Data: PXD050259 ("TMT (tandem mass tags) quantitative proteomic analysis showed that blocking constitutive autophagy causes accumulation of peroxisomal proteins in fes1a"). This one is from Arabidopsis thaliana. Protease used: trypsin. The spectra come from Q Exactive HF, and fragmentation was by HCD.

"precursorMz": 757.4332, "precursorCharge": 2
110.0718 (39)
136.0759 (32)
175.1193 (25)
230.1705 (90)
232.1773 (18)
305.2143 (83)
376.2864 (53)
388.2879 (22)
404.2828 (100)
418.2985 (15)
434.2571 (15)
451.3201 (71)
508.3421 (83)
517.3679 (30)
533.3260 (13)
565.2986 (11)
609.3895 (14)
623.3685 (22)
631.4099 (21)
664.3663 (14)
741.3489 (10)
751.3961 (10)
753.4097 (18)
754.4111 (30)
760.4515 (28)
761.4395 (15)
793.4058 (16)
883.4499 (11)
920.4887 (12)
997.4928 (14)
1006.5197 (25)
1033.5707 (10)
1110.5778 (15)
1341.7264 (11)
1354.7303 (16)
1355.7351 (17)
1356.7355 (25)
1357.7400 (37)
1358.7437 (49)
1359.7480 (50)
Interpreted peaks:
y_1: 451.3201
y_2: 508.3421
y_3: 623.3685
y_4: 754.4111
y_5: 883.4499
y_6: 997.4928
y_7: 1110.5778
b_1: 404.2828
b_2: 517.3679
b_3: 631.4099
b_4: 760.4515
b_6: 1006.5197
a_1: 376.2864
cleaved tag: 305.2143
Proposed peptide: (+304.21)-VLNEMN(+0.98)GK(+304.21), 99%
Mods: a TMTpro tag on the N-terminus, deamidation on N6 and a TMTpro tag on K8
Molecular formula: C53[13C]14H114N12[15N]4O20S
Theoretical neutral mass: 1512.8467 Da
Error: +3.4 ppm
Bonds covered: 7 of 7
Observed mass: 1512.852 Da